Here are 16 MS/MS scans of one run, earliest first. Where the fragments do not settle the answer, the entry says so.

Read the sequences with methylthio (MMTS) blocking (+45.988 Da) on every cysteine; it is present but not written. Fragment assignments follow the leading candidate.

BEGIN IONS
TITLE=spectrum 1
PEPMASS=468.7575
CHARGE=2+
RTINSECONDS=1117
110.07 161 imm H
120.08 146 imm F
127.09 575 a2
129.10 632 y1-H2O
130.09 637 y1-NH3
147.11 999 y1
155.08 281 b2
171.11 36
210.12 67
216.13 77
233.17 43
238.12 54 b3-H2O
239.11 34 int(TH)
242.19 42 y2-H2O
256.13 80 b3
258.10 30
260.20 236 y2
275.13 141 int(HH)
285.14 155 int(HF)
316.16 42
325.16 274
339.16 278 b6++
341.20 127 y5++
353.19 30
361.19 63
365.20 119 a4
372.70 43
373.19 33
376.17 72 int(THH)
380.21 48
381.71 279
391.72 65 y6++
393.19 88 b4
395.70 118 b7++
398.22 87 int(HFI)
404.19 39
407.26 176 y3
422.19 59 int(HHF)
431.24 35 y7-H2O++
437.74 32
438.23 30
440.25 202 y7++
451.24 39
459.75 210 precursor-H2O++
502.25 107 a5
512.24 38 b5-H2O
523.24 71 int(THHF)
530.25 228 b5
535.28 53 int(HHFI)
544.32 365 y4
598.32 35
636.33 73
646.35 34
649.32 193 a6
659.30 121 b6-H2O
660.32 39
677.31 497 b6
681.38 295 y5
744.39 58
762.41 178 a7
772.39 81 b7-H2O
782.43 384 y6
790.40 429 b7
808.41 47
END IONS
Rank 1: GPTHHFIK
Confidence: 0.99
Modified residues: none
Formula: C44H65N13O10
Calculated mass: 935.4977 Da
Stretches of unproven order: none

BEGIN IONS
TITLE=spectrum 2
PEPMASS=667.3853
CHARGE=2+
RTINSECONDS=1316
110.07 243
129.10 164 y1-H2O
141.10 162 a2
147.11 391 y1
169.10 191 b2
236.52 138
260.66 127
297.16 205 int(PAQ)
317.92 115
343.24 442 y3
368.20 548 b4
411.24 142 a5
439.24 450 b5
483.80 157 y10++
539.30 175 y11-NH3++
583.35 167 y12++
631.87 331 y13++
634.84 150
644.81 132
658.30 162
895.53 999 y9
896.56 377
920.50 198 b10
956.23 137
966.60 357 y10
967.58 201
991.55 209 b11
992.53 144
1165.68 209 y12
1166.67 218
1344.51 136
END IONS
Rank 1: APAQAPKGAQAPVK
Confidence: 0.99
Modified residues: none
Formula: C59H100N18O17
Calculated mass: 1332.7514 Da
Stretches of unproven order: A3-Q4, P6-Q10, P12-V13

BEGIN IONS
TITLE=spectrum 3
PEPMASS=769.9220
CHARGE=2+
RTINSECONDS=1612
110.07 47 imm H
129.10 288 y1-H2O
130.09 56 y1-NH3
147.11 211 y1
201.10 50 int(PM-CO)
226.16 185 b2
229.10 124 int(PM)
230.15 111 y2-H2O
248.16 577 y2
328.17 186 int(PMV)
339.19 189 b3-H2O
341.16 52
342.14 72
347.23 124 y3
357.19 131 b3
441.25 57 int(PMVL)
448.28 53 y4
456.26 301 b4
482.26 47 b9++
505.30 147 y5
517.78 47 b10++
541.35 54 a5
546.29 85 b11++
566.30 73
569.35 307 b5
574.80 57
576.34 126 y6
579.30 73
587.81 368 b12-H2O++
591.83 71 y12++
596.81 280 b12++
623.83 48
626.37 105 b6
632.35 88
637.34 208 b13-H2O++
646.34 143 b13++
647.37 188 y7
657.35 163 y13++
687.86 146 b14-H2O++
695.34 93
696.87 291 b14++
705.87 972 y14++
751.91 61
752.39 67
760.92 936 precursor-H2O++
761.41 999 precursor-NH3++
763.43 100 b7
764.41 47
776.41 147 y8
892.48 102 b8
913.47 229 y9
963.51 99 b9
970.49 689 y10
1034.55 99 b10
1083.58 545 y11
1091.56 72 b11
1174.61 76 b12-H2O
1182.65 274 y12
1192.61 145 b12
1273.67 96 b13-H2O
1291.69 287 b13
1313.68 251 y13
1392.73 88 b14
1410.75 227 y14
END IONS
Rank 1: KPMVLGHEAAGTVTK
Confidence: 0.99
Modified residues: none
Formula: C67H115N19O20S
Calculated mass: 1537.8286 Da
Protein's organism: Rattus norvegicus
Stretches of unproven order: none

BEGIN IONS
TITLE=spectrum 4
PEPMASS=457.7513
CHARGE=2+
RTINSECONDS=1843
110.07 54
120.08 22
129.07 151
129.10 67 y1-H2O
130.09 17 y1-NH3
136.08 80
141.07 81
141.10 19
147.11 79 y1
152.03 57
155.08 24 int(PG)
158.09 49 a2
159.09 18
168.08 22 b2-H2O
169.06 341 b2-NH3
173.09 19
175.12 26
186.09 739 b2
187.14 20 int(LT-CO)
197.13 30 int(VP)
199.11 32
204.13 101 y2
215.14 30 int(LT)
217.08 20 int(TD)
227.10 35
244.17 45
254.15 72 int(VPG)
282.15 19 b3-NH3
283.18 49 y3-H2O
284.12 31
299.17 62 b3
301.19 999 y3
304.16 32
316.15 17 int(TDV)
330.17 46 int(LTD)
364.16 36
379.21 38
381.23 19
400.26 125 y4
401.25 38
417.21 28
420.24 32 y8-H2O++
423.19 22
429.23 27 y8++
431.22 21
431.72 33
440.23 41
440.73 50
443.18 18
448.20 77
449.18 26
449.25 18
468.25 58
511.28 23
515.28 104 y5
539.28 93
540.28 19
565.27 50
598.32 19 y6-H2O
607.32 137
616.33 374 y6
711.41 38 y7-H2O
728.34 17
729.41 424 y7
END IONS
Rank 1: GQLTDVPGK
Confidence: 0.99
Modified residues: none
Formula: C39H67N11O14
Calculated mass: 913.4869 Da
Protein's organism: Rattus norvegicus
Stretches of unproven order: none

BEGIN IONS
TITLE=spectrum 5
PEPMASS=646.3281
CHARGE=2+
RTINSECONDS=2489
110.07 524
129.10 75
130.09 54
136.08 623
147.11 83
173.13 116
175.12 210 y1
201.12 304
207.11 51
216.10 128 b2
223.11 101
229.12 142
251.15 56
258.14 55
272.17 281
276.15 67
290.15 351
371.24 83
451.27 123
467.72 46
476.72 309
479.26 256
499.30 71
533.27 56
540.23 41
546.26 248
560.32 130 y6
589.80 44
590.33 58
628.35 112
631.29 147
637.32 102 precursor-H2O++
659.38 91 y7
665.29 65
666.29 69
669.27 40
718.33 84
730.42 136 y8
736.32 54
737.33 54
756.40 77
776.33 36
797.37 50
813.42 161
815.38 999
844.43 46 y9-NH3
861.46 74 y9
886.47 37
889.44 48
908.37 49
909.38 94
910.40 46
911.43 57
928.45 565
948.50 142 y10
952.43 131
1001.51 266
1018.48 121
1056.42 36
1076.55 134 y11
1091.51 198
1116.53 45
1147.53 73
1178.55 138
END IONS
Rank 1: SQQSMAVGSLGAR
Confidence: 0.90
Modified residues: none
Formula: C51H90N18O19S
Calculated mass: 1290.6350 Da
Protein's organism: Rattus norvegicus
Stretches of unproven order: S1-Q2, G8-A12
Likely interfering peptide: DLLHPSPEEEK, 2+, precursor 647.32. Ions: 147.11 (y1) | 229.12 (b2) | 276.15 (y2) | 479.26 (b4) | 631.29 (y5) | 718.33 (y6) | 815.38 (y7) | 889.44 (b8) | 1018.48 (b9) | 1147.53 (b10)

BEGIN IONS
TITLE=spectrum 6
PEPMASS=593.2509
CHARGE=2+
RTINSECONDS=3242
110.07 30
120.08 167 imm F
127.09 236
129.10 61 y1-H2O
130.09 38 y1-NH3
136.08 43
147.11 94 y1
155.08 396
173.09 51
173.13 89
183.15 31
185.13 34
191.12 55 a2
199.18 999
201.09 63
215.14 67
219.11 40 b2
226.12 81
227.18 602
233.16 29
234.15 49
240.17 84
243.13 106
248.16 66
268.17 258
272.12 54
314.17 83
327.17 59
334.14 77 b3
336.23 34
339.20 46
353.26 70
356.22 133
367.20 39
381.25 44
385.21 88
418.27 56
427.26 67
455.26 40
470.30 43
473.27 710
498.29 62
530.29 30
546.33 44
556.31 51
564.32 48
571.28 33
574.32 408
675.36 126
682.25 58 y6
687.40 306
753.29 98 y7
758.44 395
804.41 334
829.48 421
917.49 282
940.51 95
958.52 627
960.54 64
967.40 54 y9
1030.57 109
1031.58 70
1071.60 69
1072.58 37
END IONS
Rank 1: FADVAGCEEAK
Confidence: 0.90
Modified residues: only the fixed ones
Formula: C49H76N12O18S2
Calculated mass: 1184.4842 Da
Stretches of unproven order: F1-A2, G6-A10
Likely interfering peptide: LLEAAITPQTK, 2+, precursor 592.85. Ions: 227.18 (b2) | 248.16 (y2) | 356.22 (b3) | 427.26 (b4) | 473.27 (y4) | 498.29 (b5) | 574.32 (y5) | 687.40 (y6) | 758.44 (y7) | 829.48 (y8) | 958.52 (y9) | 1071.60 (y10)

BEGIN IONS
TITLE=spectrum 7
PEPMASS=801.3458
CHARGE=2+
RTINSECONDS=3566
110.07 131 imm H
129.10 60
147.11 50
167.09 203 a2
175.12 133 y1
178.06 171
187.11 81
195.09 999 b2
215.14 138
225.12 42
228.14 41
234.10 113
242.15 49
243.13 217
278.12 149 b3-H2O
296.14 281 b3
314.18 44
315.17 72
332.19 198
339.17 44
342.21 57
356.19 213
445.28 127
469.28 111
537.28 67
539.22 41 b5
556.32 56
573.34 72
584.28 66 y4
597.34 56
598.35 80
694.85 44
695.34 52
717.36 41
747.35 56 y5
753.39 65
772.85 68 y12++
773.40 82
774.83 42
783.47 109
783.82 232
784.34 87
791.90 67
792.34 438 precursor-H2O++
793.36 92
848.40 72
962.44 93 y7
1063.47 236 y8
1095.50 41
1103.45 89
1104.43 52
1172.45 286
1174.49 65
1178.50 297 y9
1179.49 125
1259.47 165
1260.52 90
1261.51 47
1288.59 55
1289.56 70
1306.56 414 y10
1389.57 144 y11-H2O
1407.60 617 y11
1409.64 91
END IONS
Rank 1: GHTQDTNTYFLCR
Confidence: 0.99
Modified residues: only the fixed ones
Formula: C67H100N20O22S2
Calculated mass: 1600.6762 Da
Stretches of unproven order: N7-T8, F10-C12

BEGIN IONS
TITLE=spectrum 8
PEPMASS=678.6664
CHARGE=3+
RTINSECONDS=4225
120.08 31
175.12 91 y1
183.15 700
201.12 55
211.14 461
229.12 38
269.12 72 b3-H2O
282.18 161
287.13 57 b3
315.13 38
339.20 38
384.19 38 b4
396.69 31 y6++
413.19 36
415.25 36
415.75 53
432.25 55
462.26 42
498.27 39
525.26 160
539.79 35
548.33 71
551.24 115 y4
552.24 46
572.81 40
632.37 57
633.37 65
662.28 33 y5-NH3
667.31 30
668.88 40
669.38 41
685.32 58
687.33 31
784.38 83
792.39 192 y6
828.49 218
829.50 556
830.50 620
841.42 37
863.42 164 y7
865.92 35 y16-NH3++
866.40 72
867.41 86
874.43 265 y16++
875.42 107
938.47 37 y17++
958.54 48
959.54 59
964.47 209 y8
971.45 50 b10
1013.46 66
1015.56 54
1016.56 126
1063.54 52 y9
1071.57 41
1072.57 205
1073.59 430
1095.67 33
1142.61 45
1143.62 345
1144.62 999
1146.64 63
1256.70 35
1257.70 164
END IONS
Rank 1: ASQPPSSSTQVTAIQCNIR
Confidence: 0.99
Modified residues: only the fixed ones
Formula: C82H140N26O30S2
Calculated mass: 2032.9670 Da
Protein's organism: Rattus norvegicus
Stretches of unproven order: A1-S2, P5-Q10, I14-Q15, C16-I18

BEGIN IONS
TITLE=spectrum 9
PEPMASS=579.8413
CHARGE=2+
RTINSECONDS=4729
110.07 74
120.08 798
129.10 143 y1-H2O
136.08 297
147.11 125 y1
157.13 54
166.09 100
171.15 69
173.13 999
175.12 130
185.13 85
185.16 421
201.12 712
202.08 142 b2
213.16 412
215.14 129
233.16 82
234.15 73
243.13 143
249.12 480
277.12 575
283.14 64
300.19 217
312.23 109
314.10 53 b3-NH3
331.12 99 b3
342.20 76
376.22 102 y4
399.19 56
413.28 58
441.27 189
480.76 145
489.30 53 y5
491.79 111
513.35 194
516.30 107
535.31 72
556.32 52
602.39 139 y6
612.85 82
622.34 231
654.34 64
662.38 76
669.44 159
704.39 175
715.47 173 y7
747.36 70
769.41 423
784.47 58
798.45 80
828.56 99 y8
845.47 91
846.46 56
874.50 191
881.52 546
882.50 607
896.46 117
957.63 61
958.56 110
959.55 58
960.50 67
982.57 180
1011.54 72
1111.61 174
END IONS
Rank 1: SNELLLLTAGK
Confidence: 0.90
Modified residues: none
Formula: C51H91N13O17
Calculated mass: 1157.6656 Da
Protein's organism: Rattus norvegicus
Stretches of unproven order: S1-N2, T8-G10
Likely interfering peptide: FEIFSTSISK, 2+, precursor 579.81. Ions: 234.15 (y2) | 277.12 (b2) | 535.31 (y5) | 622.34 (y6) | 769.41 (y7) | 1011.54 (y9)

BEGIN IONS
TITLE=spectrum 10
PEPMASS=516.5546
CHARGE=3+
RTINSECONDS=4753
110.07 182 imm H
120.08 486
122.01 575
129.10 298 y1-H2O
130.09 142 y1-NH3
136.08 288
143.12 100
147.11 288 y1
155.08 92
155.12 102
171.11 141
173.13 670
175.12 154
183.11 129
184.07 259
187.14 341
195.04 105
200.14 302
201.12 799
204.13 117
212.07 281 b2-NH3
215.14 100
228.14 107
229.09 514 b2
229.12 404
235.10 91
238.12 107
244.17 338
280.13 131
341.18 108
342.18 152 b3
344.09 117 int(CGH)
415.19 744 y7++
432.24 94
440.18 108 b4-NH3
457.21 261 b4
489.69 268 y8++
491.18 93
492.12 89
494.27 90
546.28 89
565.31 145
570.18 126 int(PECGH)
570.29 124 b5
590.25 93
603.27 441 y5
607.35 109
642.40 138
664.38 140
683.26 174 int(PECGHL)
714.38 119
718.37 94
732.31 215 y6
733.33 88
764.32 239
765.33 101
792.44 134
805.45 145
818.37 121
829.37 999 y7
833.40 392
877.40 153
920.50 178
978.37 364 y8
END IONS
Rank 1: NNIDICPECGHLK
Confidence: 0.99
Modified residues: only the fixed ones
Formula: C62H102N18O20S4
Calculated mass: 1546.6401 Da
Protein's organism: Rattus norvegicus
Stretches of unproven order: C9-L12

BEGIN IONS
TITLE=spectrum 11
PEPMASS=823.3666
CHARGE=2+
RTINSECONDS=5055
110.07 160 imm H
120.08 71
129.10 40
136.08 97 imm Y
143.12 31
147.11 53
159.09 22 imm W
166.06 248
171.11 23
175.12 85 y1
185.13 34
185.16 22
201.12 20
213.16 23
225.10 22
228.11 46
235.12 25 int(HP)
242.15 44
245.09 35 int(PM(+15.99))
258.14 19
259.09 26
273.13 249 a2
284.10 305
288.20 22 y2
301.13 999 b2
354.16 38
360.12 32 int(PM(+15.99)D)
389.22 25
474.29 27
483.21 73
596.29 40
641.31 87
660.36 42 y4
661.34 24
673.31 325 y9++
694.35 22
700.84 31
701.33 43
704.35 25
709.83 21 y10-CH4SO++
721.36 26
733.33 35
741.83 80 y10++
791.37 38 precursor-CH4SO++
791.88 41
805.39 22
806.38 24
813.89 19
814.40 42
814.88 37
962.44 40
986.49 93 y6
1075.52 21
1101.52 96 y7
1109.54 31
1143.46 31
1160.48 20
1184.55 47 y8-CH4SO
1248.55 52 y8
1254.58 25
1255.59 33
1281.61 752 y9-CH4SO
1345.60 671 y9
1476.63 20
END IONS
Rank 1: YHPM(+15.99)DYYWWLR
Confidence: 0.99
Modified residues: oxidation on M4
Formula: C81H100N18O18S
Calculated mass: 1644.7184 Da
Protein's organism: Rattus norvegicus
Stretches of unproven order: none

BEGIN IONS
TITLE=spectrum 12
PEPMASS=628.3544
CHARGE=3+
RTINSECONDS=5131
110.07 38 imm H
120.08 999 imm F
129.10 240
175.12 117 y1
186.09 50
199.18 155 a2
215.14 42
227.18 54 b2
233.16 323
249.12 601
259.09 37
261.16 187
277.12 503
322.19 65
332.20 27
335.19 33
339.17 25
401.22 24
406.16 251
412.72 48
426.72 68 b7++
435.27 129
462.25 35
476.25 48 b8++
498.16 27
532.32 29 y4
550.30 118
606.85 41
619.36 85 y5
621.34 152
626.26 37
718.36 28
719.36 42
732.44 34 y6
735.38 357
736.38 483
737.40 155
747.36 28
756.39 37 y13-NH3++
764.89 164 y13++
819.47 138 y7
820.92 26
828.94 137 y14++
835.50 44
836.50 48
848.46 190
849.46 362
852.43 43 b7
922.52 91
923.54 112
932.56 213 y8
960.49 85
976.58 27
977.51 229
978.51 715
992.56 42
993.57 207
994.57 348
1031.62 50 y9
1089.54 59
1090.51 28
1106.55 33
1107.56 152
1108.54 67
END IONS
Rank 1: IIKPCNHVLSLSFPIR
Confidence: 0.99
Modified residues: only the fixed ones
Formula: C86H143N23O20S2
Calculated mass: 1882.0321 Da
Protein's organism: Rattus norvegicus
Stretches of unproven order: P4-H7, F13-I15

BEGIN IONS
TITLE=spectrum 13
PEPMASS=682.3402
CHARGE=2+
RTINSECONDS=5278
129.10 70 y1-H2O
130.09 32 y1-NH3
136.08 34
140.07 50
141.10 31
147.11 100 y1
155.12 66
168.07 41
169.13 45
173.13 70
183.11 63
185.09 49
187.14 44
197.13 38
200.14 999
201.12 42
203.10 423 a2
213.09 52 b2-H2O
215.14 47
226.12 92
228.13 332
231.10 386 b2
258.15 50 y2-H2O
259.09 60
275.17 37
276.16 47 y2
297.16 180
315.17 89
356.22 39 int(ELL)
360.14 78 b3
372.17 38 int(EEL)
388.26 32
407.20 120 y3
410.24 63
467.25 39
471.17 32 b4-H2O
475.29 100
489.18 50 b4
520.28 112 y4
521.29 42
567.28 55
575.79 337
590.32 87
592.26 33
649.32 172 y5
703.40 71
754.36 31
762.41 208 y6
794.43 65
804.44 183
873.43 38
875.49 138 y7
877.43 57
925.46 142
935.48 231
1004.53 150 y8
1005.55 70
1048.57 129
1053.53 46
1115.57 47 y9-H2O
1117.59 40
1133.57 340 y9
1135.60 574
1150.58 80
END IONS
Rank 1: TEEELLEIMEK
Confidence: 0.50
Other possibilities: TEEEILEIMEK, 0.50
The I/L forms fit the peaks equally well.
Likely interfering peptide: NISLMTLDSLQK, 2+, precursor 681.87. Ions: 228.13 (b2) | 275.17 (y2) | 315.17 (b3) | 388.26 (y3) | 475.29 (y4) | 590.32 (y5) | 703.40 (y6) | 804.44 (y7) | 935.48 (y8) | 1048.57 (y9) | 1135.60 (y10)

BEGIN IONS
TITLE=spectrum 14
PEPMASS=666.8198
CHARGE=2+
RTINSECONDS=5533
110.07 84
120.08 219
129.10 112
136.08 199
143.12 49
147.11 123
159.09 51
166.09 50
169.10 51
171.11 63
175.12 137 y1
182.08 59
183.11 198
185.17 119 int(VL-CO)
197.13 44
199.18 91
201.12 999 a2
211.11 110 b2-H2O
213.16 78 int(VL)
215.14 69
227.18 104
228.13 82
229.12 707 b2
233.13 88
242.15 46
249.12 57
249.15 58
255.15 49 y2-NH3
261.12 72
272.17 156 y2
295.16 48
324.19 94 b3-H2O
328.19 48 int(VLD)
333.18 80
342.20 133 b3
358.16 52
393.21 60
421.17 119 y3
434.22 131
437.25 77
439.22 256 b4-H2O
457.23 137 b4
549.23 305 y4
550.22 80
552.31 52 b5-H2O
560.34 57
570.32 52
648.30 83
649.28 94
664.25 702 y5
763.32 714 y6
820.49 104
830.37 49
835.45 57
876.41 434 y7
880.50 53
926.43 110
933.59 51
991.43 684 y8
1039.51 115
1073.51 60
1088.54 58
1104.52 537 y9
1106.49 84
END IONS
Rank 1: EVLDLVDQCPR
Confidence: 0.99
Modified residues: only the fixed ones
Formula: C55H93N15O19S2
Calculated mass: 1331.6214 Da
Protein's organism: Rattus norvegicus
Stretches of unproven order: E1-V2

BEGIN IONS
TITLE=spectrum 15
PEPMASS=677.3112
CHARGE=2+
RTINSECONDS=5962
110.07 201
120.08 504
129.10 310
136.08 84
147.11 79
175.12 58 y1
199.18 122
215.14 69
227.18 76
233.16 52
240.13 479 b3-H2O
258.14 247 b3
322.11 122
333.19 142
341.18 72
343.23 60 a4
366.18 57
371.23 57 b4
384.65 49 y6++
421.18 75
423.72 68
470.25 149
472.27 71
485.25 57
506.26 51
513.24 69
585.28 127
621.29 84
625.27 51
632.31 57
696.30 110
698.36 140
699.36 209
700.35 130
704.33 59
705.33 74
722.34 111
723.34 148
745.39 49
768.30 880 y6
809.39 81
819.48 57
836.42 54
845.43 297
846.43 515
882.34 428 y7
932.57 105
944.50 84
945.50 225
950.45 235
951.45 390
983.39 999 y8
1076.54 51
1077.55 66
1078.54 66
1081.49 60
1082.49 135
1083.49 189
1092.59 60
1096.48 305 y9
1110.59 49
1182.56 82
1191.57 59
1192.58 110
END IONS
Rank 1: GSIITNPCVVCR
Confidence: 0.90
Modified residues: only the fixed ones
Formula: C54H96N16O16S4
Calculated mass: 1352.6073 Da
Stretches of unproven order: G1-I3, P7-C11
Likely interfering peptide: LLVEHQGVSFLLAEMAM(+15.99)K, 3+, precursor 678.03. Ions: 147.11 (y1) | 227.18 (b2) | 625.27 (y5) | 696.30 (y6) | 809.39 (y7) | 1110.59 (b10)

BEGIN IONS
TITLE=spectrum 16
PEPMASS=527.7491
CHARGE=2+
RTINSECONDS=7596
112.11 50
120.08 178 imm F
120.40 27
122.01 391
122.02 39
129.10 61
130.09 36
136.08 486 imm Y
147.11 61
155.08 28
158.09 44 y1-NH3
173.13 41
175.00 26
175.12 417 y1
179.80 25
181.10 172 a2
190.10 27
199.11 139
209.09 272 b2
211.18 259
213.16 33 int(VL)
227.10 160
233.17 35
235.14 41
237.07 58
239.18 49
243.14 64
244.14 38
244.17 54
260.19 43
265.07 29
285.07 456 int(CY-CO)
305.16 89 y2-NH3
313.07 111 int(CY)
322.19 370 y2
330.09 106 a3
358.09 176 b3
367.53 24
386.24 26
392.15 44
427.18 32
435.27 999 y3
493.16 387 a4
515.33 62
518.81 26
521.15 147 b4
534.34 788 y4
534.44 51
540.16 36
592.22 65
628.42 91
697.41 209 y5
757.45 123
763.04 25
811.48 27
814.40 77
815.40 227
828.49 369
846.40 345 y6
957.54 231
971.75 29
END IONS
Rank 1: (-17.03)-QPCYVLFR
Confidence: 0.99
Modified residues: cyclisation to pyroglutamate on the N-terminus
Formula: C49H71N11O11S2
Calculated mass: 1053.4776 Da
Protein's organism: Rattus norvegicus
Stretches of unproven order: Q1-P2

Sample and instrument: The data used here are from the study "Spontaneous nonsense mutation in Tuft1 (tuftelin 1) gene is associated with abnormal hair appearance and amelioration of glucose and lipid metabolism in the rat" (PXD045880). Source species: Rattus norvegicus. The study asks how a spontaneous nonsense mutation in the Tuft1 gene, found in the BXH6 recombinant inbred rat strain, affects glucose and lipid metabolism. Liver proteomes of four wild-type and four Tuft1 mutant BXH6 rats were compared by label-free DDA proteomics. Sample details: strain: BXH6 recombinant inbred; material: liver; genotype: wild type. Cleavage enzyme: trypsin. Data were collected with HCD fragmentation on Orbitrap Exploris 480.